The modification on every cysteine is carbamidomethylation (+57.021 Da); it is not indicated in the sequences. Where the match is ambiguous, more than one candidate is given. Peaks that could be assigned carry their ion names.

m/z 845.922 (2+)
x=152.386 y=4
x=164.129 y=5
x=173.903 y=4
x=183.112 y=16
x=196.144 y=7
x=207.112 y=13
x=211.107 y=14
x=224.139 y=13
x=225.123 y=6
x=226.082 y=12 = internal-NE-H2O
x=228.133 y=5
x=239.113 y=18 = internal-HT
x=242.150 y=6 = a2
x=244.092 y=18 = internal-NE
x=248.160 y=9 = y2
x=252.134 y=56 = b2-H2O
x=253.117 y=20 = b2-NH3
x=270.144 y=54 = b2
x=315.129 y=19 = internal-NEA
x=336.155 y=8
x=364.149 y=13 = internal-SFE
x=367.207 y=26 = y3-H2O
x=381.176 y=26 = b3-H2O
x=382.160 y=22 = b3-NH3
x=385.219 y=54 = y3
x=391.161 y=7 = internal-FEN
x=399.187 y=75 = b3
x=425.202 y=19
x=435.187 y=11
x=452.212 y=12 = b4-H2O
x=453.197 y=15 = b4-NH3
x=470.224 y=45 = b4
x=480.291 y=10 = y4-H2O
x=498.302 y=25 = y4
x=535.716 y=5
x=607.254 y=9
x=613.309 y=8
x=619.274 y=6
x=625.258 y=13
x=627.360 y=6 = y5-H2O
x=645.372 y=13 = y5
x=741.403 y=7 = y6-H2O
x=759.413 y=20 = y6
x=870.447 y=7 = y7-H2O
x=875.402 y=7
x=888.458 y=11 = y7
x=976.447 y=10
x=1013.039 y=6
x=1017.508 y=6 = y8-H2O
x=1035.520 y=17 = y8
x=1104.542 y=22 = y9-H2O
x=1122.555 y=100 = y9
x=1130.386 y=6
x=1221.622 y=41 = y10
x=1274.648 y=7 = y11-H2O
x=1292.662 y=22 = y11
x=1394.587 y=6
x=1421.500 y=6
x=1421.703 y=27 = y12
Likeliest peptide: (ac)-LNEAVSFENFLHTK (65%)

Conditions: Sampled organism(s): Flavobacterium johnsoniae UW101. Digestion protease: trypsin. The instrument was Orbitrap Fusion Lumos.